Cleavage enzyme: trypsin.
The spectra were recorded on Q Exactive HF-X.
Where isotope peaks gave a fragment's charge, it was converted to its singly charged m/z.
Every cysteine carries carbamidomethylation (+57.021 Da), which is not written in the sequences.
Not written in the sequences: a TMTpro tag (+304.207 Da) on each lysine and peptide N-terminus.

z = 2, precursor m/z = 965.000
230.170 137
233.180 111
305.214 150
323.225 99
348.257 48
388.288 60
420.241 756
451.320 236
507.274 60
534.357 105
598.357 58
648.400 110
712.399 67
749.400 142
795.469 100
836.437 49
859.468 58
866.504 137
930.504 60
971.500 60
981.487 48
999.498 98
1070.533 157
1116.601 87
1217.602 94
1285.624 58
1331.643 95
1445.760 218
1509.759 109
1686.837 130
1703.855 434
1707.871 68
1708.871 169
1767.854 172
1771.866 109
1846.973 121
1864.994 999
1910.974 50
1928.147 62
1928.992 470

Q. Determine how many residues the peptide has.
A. 11 residues in total.

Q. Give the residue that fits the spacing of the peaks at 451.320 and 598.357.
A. They sit 147.037 apart, and that matches methionine (M) with oxidation (residue mass 147.035).

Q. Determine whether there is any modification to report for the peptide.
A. The answer is yes: deamidation on N1 and oxidation on M10.

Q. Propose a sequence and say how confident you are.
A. N(deam)SLESYAFNM(ox)K (prob. 0.99)

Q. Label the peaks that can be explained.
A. 420.24 [b1] | 1928.99 [parent] | 451.32 [y1] | 1445.76 [y10-CH4SO] | 1070.53 [b7] | 305.21 [tag ion] | 749.40 [b4] | 866.50 [y5-CH4SO] | 648.40 [y3-CH4SO] | 1509.76 [y10] | 534.36 [y2-CH4SO] | 795.47 [y4-CH4SO] | 999.50 [b6] | 1331.64 [b9] | 1217.60 [b8] | 1116.60 [y7-CH4SO] | 712.40 [y3] | 507.27 [b2] | 930.50 [y5] | 971.50 [a6] | 859.47 [y4] | 598.36 [y2] | 836.44 [b5] | 981.49 [b6-H2O]

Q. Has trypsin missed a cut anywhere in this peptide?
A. Missed sites: 0.